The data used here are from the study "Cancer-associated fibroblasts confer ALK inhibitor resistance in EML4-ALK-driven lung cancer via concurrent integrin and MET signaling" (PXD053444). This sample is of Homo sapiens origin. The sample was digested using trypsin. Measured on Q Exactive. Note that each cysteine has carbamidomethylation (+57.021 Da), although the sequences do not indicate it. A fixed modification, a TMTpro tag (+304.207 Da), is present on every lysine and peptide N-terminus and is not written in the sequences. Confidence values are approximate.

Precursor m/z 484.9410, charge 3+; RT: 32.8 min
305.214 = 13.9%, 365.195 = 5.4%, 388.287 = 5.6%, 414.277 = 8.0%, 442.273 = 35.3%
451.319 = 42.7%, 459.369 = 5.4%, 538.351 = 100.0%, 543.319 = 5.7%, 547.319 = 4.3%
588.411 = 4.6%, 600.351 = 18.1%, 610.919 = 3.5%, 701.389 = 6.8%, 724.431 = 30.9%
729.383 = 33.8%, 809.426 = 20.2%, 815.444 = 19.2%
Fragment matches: 538.351: y2, 451.319: y1, 442.273: b1, 729.383: b4, 724.431: y3, 305.214: whole tag, 414.277: a1, 701.389: a4, 543.319: b2, 365.195: b4++
ID: HTGEWSK [confident]
Chemical formula: C53[13C]14H103N13[15N]4O18
Calculated monoisotopic mass: 1451.8018 Da
Bonds covered: 5 of 6
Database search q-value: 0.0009
Source protein: Collagen alpha-1(III) chain (COL3A1, P02461)
Residues whose order the peaks leave open: G3-E4